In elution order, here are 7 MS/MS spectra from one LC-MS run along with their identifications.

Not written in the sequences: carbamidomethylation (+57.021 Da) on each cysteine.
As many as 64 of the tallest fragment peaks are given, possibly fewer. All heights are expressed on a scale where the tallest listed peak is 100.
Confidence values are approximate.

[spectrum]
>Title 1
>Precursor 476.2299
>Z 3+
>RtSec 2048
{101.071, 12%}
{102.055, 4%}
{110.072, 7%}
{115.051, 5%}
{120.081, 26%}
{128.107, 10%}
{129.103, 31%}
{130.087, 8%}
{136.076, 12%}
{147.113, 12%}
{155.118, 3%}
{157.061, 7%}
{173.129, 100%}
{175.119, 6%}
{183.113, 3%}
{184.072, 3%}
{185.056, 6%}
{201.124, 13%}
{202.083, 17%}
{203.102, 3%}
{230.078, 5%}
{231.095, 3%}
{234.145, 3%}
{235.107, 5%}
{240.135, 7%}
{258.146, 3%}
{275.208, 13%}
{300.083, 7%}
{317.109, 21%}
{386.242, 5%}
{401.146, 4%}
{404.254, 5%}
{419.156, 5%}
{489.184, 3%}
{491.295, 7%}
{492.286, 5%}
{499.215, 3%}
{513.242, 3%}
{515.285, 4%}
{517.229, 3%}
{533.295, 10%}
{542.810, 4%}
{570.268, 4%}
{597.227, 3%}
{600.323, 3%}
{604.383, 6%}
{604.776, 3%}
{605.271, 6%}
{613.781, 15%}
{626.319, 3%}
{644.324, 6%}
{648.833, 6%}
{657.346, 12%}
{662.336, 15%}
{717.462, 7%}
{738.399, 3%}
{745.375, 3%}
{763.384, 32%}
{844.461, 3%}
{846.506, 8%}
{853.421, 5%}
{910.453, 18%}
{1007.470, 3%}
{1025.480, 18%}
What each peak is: a2 at 173.129, y6 at 763.384, y1-H2O at 129.103, imm. F at 120.081, internal SND at 317.109, y8 at 1025.480, y7 at 910.453, internal SN at 202.083, y10++ at 613.781, y5 at 662.336, b2 at 201.124, y2 at 275.208, y1 at 147.113, y4 at 533.295, y1-NH3 at 130.087, y5-H2O at 644.324, y10-NH3++ at 605.271, internal ND at 230.078, y3 at 404.254, y3-H2O at 386.242, imm. E at 102.055, y4-H2O at 515.285, y9++ at 570.268, b5-H2O at 499.215, y10-H2O++ at 604.776, y8++ at 513.242, y8-H2O at 1007.470, internal TEEE at 489.184, y4-H2O++ at 258.146, b2-H2O at 183.113, internal SN-H2O at 184.072, b5 at 517.229, y6-H2O at 745.375
Potential peptides:
  TVSNDFTEEEKK [very strong]

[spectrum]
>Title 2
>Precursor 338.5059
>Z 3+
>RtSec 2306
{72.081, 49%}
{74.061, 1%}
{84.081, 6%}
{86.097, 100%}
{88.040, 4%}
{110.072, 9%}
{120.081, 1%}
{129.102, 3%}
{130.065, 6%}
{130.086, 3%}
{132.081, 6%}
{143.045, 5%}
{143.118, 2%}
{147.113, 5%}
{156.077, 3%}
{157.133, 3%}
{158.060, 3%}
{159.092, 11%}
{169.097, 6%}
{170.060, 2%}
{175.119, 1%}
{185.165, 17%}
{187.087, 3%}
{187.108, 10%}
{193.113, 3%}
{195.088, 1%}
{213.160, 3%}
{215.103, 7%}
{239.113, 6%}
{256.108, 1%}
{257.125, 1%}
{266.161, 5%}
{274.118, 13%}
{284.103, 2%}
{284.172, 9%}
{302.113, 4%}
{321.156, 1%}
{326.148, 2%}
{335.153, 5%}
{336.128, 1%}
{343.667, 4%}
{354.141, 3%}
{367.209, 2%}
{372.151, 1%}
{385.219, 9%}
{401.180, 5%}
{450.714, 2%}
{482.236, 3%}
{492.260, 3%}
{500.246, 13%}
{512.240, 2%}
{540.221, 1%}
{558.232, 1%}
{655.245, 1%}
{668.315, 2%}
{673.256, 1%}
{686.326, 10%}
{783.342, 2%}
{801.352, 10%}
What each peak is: imm. L/I at 86.097, imm. V at 72.081, a2 at 185.165, internal DW-CO at 274.118, y4 at 500.246, imm. W at 159.092, y6 at 801.352, y5 at 686.326, internal VD-CO at 187.108, imm. H at 110.072, y3 at 385.219, y2 at 284.172, internal VD at 215.103, imm. K-NH3 at 84.081, internal TH at 239.113, y6++ at 401.180, y5-NH3++ at 335.153, y2-H2O at 266.161, y1 at 147.113, y5++ at 343.667, imm. D at 88.040, internal DW at 302.113, y3++ at 193.113, y4-H2O at 482.236, y1-H2O at 129.102, y1-NH3 at 130.086, internal DTH at 354.141, b2 at 213.160, y6-H2O at 783.342, y5-H2O at 668.315, y3-H2O at 367.209, y7++ at 450.714, internal DTH-H2O at 336.128, internal WDTH at 540.221, y1++ at 74.061
Potential peptides:
  IVDWDTHK [very strong]

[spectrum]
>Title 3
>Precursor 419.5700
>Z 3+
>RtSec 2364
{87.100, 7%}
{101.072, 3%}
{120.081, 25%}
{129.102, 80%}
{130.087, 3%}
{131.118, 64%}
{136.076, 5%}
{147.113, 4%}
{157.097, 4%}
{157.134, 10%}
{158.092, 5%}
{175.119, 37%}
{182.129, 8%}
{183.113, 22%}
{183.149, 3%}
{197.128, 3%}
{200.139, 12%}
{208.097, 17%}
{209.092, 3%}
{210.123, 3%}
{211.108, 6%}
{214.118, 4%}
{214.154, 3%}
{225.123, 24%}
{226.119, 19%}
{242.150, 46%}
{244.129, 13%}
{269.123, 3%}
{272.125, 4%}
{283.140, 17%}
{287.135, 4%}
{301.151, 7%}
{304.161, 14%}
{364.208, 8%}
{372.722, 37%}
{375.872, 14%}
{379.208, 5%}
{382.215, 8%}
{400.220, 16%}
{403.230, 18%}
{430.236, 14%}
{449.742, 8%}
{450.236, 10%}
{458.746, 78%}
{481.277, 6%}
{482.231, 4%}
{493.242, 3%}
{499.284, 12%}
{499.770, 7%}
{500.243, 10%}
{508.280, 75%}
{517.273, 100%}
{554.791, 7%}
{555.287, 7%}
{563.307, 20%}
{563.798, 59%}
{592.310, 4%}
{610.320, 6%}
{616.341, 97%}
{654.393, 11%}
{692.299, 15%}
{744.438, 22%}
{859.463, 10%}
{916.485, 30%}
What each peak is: y4 at 517.273, y5 at 616.341, internal VG-CO at 129.102, y8++ at 458.746, y9++ at 508.280, y10-NH3++ at 563.798, b2 at 242.150, y1 at 175.119, y6++ at 372.722, y8 at 916.485, b2-NH3 at 225.123, y6 at 744.438, y10-H2O++ at 563.307, y3 at 403.230, internal VGDK at 400.220, y7++ at 430.236, y2 at 304.161, internal DK at 244.129, y8-NH3++ at 450.236, y7 at 859.463, y4-NH3 at 500.243, y6-NH3++ at 364.208, y8-H2O++ at 449.742, internal GDK at 301.151, y9-NH3++ at 499.770, y1-NH3 at 158.092, y2-NH3 at 287.135, internal VG at 157.097, internal VGD at 272.125, internal VN at 214.118, imm. Q at 101.072, a2 at 214.154
Potential peptides:
  LQVGDKVNVER [very strong]

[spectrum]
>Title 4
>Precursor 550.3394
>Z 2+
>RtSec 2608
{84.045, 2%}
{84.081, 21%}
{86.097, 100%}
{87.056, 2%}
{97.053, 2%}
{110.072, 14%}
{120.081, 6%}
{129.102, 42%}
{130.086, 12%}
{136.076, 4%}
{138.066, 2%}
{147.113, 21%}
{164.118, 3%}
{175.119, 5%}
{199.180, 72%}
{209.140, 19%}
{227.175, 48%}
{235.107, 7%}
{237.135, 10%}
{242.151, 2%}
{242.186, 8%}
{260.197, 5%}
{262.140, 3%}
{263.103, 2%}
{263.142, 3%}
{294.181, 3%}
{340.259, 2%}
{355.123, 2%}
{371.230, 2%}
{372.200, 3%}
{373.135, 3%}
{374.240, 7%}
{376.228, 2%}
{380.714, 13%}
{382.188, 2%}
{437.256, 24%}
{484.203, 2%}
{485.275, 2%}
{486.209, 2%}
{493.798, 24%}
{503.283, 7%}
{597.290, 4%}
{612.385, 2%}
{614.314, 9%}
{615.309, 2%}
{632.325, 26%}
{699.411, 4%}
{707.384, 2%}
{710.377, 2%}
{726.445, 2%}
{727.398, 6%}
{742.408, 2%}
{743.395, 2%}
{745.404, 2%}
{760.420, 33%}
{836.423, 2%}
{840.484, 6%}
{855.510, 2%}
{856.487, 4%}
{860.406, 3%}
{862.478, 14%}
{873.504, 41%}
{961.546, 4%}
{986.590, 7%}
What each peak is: imm. L/I at 86.097, a2 at 199.180, b2 at 227.175, y1-H2O at 129.102, y7 at 873.504, y6 at 760.420, y5 at 632.325, y7++ at 437.256, y8++ at 493.798, imm. K-NH3 at 84.081, y1 at 147.113, y6++ at 380.714, y1-NH3 at 130.086, y5-H2O at 614.314, y2-H2O at 242.186, y4 at 503.283, y3 at 374.240, y8 at 986.590, b7 at 840.484, y2 at 260.197, internal EEN at 373.135, y6-NH3++ at 372.200, y4-H2O at 485.275, y6-NH3 at 743.395, y6-H2O at 742.408, internal EEN-H2O at 355.123, imm. E-H2O at 84.045, b3 at 340.259, internal LKE at 371.230, b6 at 726.445, imm. N at 87.056
Potential peptides:
  ILLKEENLK [very strong]
Further peaks fit a co-eluting peptide: HVYSPVQIR [z=2] - y1 at 175.119, b2 at 237.135, y5 at 612.385, y6 at 699.411, y7 at 862.478, y8 at 961.546

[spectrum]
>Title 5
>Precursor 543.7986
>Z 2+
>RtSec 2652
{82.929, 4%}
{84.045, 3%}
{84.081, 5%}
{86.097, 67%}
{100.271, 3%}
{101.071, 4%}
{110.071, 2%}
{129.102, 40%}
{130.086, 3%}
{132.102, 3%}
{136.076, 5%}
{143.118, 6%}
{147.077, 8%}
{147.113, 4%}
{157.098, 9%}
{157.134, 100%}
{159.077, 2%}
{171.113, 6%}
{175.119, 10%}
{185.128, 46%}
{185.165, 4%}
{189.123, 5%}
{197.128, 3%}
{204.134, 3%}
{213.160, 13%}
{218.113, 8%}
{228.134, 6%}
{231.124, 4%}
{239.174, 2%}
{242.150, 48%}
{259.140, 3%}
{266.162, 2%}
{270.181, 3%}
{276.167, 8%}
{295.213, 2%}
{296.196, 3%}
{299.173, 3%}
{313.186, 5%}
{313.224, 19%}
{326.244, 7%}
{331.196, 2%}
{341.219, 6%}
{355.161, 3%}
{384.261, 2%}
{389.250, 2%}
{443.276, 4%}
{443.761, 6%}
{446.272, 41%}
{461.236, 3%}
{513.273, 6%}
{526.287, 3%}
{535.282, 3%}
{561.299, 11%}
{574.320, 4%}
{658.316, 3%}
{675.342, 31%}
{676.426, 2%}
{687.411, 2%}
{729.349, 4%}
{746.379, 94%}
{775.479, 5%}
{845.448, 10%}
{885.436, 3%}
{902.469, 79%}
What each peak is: a2 at 157.134, y7 at 746.379, y9 at 902.469, imm. L/I at 86.097, b3 at 242.150, b2 at 185.128, y4 at 446.272, internal GV-CO at 129.102, y6 at 675.342, a4 at 313.224, y5 at 561.299, y8 at 845.448, y1 at 175.119, internal GV at 157.098, y2 at 276.167, b4 at 341.219, internal GVA at 228.134, internal LG at 171.113, internal LG-CO at 143.118, y7-NH3 at 729.349, y2-NH3 at 259.140, internal LGV at 270.181, y9-NH3 at 885.436, y6-NH3 at 658.316, parent-NH3++ at 535.282, y3 at 389.250
Potential peptides:
  ALGVANDGITR [very strong]

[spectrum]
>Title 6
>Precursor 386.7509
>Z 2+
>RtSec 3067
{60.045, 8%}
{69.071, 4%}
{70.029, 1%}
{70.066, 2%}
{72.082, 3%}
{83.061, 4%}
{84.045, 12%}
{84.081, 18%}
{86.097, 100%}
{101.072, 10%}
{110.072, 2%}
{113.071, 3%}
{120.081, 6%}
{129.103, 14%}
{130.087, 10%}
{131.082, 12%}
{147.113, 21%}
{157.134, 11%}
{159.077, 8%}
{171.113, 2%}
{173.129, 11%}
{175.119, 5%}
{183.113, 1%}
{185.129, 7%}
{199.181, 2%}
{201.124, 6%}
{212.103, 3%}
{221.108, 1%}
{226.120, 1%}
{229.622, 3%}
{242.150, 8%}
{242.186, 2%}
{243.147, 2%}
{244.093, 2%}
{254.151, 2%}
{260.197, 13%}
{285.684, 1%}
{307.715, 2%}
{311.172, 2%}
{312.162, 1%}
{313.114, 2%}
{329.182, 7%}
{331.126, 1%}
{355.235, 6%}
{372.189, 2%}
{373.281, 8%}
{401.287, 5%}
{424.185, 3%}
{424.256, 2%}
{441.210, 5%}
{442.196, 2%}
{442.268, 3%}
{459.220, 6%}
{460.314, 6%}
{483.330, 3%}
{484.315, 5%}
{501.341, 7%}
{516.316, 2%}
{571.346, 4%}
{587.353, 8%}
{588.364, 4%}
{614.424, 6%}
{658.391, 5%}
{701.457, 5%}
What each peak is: imm. L/I at 86.097, y1 at 147.113, imm. K-NH3 at 84.081, y1-H2O at 129.103, y2 at 260.197, a2 at 131.082, imm. Q-NH3 at 84.045, internal SI-CO at 173.129, y1-NH3 at 130.087, imm. Q at 101.072, internal IQ at 242.150, imm. S at 60.045, b2 at 159.077, y3 at 373.281, y4 at 501.341, internal SIQ at 329.182, internal IQL at 355.235, internal SI at 201.124, y5 at 614.424, y4-NH3 at 484.315, y6 at 701.457, internal SIQL at 442.268, y4-H2O at 483.330, internal SIQ-H2O at 311.172, y2-H2O at 242.186, b3-H2O at 254.151, y5++ at 307.715, internal SI-H2O at 183.113
Potential peptides:
  ASIQLLK [very strong]
Further peaks fit a co-eluting peptide: LAADILR [z=2] - y1 at 175.119, b2 at 185.129, y3 at 401.287, y4 at 516.316, y5 at 587.353, y6 at 658.391

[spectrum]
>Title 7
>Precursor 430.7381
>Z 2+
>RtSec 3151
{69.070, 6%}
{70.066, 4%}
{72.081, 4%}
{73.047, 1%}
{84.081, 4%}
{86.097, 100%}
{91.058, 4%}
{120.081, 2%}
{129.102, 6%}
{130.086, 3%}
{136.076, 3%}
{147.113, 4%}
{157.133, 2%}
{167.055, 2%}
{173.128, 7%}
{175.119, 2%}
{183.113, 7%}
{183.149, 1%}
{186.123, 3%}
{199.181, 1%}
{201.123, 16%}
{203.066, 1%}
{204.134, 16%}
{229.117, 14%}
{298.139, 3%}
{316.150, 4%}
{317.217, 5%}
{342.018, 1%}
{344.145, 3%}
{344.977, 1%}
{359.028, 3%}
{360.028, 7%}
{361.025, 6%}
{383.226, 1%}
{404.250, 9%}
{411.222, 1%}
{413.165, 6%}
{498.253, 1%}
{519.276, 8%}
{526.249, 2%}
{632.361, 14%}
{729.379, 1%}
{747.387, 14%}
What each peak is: imm. L/I at 86.097, y2 at 204.134, a2 at 201.123, y7 at 747.387, y6 at 632.361, b2 at 229.117, y4 at 404.250, y5 at 519.276, y1-H2O at 129.102, y3 at 317.217, imm. K-NH3 at 84.081, y1 at 147.113, internal LDS at 316.150, internal LDS-H2O at 298.139, internal DLD at 344.145, y2-H2O at 186.123, y1-NH3 at 130.086, b5-H2O at 526.249, y7-H2O at 729.379, internal DS at 203.066
Potential peptides:
  IDLDSIGK [very strong]

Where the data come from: The sample was obtained from Segatella baroniae B14. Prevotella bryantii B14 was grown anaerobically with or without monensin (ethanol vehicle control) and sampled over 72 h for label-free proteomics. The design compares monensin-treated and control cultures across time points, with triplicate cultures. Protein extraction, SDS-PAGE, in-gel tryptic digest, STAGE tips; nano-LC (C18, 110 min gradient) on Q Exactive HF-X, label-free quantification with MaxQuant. Sample details: strain: B14; material: cells; medium: M2-B. The digest was prepared with trypsin. How were the ions fragmented? By HCD.